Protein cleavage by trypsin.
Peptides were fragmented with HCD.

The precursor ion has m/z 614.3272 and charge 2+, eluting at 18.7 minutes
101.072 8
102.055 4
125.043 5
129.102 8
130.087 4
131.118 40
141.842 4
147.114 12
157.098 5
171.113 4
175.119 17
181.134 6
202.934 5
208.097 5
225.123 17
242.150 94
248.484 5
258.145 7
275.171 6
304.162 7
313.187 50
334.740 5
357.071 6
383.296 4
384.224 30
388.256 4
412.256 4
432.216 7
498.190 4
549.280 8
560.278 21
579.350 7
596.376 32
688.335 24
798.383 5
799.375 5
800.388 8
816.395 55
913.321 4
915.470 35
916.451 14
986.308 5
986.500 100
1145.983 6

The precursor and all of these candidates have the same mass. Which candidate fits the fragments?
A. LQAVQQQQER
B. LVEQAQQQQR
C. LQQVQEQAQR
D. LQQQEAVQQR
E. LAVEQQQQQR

It's A: LQAVQQQQER. Matching b and y ions: 11 for A, 1 for B, 3 for C, 3 for D and 1 for E.

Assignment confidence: confident
Ions assigned: 986.500 (y8); 242.150 (b2); 816.395 (y6); 313.187 (b3); 915.470 (y7); 688.335 (y5); 560.278 (y4); 175.119 (y1); 225.123 (b2-NH3); 101.072 (immonium Q); 432.216 (y3); 304.162 (y2); 799.375 (y6-NH3); 798.383 (y6-H2O); 412.256 (b4); 102.055 (immonium E); 171.113 (int. AV)